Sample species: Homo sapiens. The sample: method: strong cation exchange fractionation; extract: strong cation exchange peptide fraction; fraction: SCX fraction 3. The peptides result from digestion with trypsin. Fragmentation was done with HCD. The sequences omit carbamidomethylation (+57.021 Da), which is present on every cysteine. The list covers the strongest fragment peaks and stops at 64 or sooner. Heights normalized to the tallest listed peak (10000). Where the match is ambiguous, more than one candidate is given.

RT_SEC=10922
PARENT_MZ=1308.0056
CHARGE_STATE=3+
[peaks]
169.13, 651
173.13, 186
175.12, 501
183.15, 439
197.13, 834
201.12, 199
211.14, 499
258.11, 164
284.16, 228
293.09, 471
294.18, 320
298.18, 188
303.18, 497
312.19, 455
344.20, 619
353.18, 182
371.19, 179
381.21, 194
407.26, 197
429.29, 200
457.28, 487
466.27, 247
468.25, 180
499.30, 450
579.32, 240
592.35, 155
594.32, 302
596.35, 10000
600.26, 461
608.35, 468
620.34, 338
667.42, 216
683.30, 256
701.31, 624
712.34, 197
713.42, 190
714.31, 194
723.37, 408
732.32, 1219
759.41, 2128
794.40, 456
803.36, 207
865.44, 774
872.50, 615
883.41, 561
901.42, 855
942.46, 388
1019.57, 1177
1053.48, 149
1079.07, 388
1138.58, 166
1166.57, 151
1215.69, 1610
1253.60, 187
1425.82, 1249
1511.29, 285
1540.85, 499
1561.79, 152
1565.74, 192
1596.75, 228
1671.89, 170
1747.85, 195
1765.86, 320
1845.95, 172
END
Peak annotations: [(175.12, "y1"), (303.18, "y2"), (499.30, "y4"), (596.35, "y5"), (759.41, "y6"), (872.50, "y7"), (1019.57, "y8"), (1215.69, "y10"), (608.35, "y10++"), (1425.82, "y12"), (713.42, "y12++"), (1540.85, "y13"), (1671.89, "y14"), (1845.95, "y16"), (1079.07, "y19++"), (1511.29, "y28++"), (201.12, "b2"), (298.18, "b3"), (901.42, "b9"), (1253.60, "b13"), (1765.86, "b18"), (579.32, "y5-NH3"), (466.27, "b5-H2O"), (883.41, "b9-H2O"), (1747.85, "b18-H2O"), (173.13, "a2"), (169.13, "int(VP-CO)"), (183.15, "int(PL-CO)"), (197.13, "int(VP)"), (211.14, "int(PL)"), (258.11, "int(QE)"), (284.16, "int(PVS)"), (294.18, "int(PPV)"), (312.19, "int(PLT)"), (344.20, "int(PVF)"), (353.18, "int(PPSA)"), (371.19, "int(LQE)"), (407.26, "int(PLPV)"), (457.28, "int(LPVF)"), (594.32, "int(PPSALQ)"), (600.26, "int(PVSSND)"), (620.34, "int(PVFLY)"), (667.42, "int(PLPVFL)")]
Rank 1: TVPVSSNDTPPSALQEAAPLTSSMDPLPVFLYPPVQR [99%]
Molecular formula: C176H277N43O56S; Error: +2.0 ppm; Intensity explained: 81%; Backbone bonds with an ion: 17 of 36; Protein match: Pogo transposable element with ZNF domain (POGZ, Q7Z3K3); Residues: 699-735; Precursor neutral mass: 3920.995 Da; Order not shown by the fragments: T1-V2, V4-T9, P10-A13, L14-A18, P19-T21, P26-L27, P28-V29, P34-V35